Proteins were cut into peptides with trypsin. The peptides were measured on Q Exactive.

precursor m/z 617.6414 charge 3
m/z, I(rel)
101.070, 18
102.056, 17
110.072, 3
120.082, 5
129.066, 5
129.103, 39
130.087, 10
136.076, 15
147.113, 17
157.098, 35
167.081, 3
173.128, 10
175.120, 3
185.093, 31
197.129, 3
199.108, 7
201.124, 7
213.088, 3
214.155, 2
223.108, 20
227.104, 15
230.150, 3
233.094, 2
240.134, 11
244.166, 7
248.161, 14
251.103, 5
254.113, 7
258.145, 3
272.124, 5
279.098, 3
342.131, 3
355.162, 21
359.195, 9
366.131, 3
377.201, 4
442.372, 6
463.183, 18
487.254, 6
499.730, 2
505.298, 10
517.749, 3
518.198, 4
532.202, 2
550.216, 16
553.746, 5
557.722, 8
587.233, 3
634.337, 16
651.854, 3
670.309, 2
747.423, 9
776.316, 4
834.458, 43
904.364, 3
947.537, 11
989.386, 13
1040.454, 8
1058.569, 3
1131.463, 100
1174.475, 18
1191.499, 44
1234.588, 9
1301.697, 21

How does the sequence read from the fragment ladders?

The precursor's neutral mass is 1849.902 Da, given m/z 617.6414 and charge 3+.

The y ions, taken from the C-terminus, build up from water plus a proton (19.018):
y1 147.113: +128.095 = K
y2 248.161: +101.048 = T
y3 377.201: +129.040 = E
y4 505.298: +128.097 = K
y5 634.337: +129.039 = E
y6 747.423: +113.086 = L/I
y7 834.458: +87.035 = S
y8 947.537: +113.079 = L/I
y(n) 1301.697: +354.160 = residues not identified by this step
MH+ exceeds the last y ion by 549.21, corresponding to residues not identified by this step

b series, N-terminal end first, starting from the mass of a proton (1.007):
b2 185.093: +184.086 = a gap consistent with P + S
b3 272.124: +87.031 = S
b5 550.216: +278.092 = a gap consistent with D + Y, or F + M, or M + M(+15.99)
b7 776.316: +226.100 = a gap consistent with E + P
b8 904.364: +128.048 = Q

From these steps alone: [gap 184.086]S[gap 278.092][gap 226.100]QLSLEKETK. Mass does not tell L from I, so L stands for either.

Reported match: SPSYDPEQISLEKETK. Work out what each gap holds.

184.086: SP, 184.085 by calculation
278.092: YD, 278.090 by calculation
226.100: PE, 226.095 by calculation
Total: 1849.895 Da calculated, 1849.902 Da from the precursor.

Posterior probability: 99%
Assigned peaks: imm(Q) at 101.070 | imm(E) at 102.056 | y(1)-H2O at 129.103 | y(1)-NH3 at 130.087 | imm(Y) at 136.076 | y(1) at 147.113 | a(2) at 157.098 | b(2)-H2O at 167.081 | b(2) at 185.093 | y(2)-H2O at 230.150 | y(2) at 248.161 | b(3)-H2O at 254.113 | b(3) at 272.124 | int. DPE at 342.131 | int. PEQ at 355.162 | y(3)-H2O at 359.195 | int. SYD at 366.131 | y(3) at 377.201 | int. PSYD at 463.183 | y(4) at 505.298 | b(5)-H2O at 532.202 | b(5) at 550.216 | y(5) at 634.337 | y(6) at 747.423 | b(7) at 776.316 | y(7) at 834.458 | b(8) at 904.364 | y(8) at 947.537 | y(9)-NH3 at 1058.569 | y(11) at 1301.697